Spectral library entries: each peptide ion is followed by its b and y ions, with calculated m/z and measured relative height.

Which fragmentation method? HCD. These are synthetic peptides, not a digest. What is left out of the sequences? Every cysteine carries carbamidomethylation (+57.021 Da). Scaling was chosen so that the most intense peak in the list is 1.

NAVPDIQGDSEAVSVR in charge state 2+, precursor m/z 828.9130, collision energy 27
175.119   0.02 (y(1)+),
186.087   0.26 (b(2)+),
285.156   0.51 (b(3)+),
361.219   0.07 (y(3)+),
460.288   0.01 (y(4)+),
531.325   0.02 (y(5)+),
580.799   0.02 (y(11)++),
610.320   0.02 (b(6)+),
686.839   1.00 (y(13)++),
736.373   0.13 (y(14)++),
747.400   0.06 (y(7)+),
862.427   0.02 (y(8)+),
919.448   0.16 (y(9)+),
1047.506   0.15 (y(10)+),
1160.591   0.07 (y(11)+),
1275.618   0.03 (y(12)+),
1372.670   0.89 (y(13)+)

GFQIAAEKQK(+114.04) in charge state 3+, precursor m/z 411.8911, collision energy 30
205.097   0.49 (b(2)+),
261.156   0.22 (y(1)+),
333.156   0.33 (b(3)+),
359.198   0.07 (y(5)++),
389.214   0.23 (y(2)+),
394.717   0.13 (y(6)++),
517.309   0.42 (y(3)+),
646.352   0.44 (y(4)+),
717.389   0.55 (y(5)+),
788.426   1.00 (y(6)+)

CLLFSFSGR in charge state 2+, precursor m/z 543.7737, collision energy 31
232.140   0.02 (y(2)+),
274.122   0.60 (b(2)+),
319.172   0.04 (y(3)+),
387.206   0.30 (b(3)+),
466.241   0.11 (y(4)+),
534.274   0.01 (b(4)+),
553.273   0.44 (y(5)+),
700.341   0.86 (y(6)+),
813.425   1.00 (y(7)+),
926.509   0.07 (y(8)+)

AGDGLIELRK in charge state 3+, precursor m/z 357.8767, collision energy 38
129.066   0.25 (b(2)+),
147.113   0.13 (y(1)+),
244.093   0.04 (b(3)+),
301.114   0.05 (b(4)+),
303.214   0.14 (y(2)+),
329.716   0.05 (y(5)++),
414.769   0.01 (y(7)++),
416.298   0.82 (y(3)+),
545.341   1.00 (y(4)+),
658.425   0.84 (y(5)+),
771.509   0.05 (y(6)+),
828.530   0.09 (y(7)+)

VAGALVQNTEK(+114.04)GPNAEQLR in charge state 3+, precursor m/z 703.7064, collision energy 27
171.113   0.40 (b(2)+),
175.119   0.10 (y(1)+),
228.134   0.45 (b(3)+),
299.171   0.36 (b(4)+),
412.255   0.28 (b(5)+),
416.262   0.10 (y(3)+),
545.304   0.11 (y(4)+),
563.802   0.21 (y(9)++),
616.341   0.15 (y(5)+),
735.868   0.29 (y(12)++),
799.898   0.29 (y(13)++),
827.437   0.56 (y(7)+),
849.432   0.50 (y(14)++),
884.458   1.00 (y(8)+),
905.974   0.45 (y(15)++),
941.492   0.15 (y(16)++),
970.003   0.67 (y(17)++),
1005.522   0.37 (y(18)++),
1126.596   0.22 (y(9)+),
1255.639   0.12 (y(10)+),
1470.729   0.13 (y(12)+),
1598.788   0.12 (y(13)+)

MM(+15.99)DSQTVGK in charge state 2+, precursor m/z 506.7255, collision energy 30
147.113   0.18 (y(1)+),
204.134   0.58 (y(2)+),
279.083   0.19 (b(2)+),
303.203   0.18 (y(3)+),
394.110   0.10 (b(3)+),
404.250   0.15 (y(4)+),
441.205   0.13 (y(8)++),
481.142   0.03 (b(4)+),
532.309   0.07 (y(5)+),
609.201   0.02 (b(5)+),
619.341   0.30 (y(6)+),
710.248   0.04 (b(6)+),
734.368   1.00 (y(7)+),
881.403   0.28 (y(8)+)

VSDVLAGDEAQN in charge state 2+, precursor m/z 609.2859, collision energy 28
133.061   1.00 (y(1)+),
187.108   0.11 (b(2)+),
261.119   0.33 (y(2)+),
302.135   0.51 (b(3)+),
332.156   0.11 (y(3)+),
401.203   0.22 (b(4)+),
461.199   0.08 (y(4)+),
514.287   0.23 (b(5)+),
585.324   0.23 (b(6)+),
633.247   0.22 (y(6)+),
642.346   0.07 (b(7)+),
704.285   0.28 (y(7)+),
757.373   0.09 (b(8)+),
817.369   0.25 (y(8)+),
886.415   0.18 (b(9)+),
957.452   0.13 (b(10)+),
1085.511   0.12 (b(11)+)

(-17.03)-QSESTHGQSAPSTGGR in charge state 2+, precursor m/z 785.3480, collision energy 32
175.119   0.05 (y(1)+),
199.071   0.03 (b(2)+),
232.140   0.03 (y(2)+),
289.162   0.12 (y(3)+),
328.114   0.07 (b(3)+),
390.210   0.05 (y(4)+),
415.146   0.02 (b(4)+),
477.242   0.05 (y(5)+),
527.755   0.48 (y(11)++),
574.294   0.87 (y(6)+),
578.279   0.10 (y(12)++),
621.795   0.12 (y(13)++),
645.331   0.20 (y(7)+),
653.253   0.28 (b(6)+),
686.316   0.02 (y(14)++),
710.274   0.17 (b(7)+),
732.363   0.37 (y(8)+),
838.333   0.22 (b(8)+),
860.422   0.21 (y(9)+),
917.444   1.00 (y(10)+),
925.365   0.12 (b(9)+),
996.402   0.19 (b(10)+),
1054.502   0.21 (y(11)+),
1155.550   0.03 (y(12)+),
1281.534   0.01 (b(13)+),
1395.577   0.01 (b(15)+)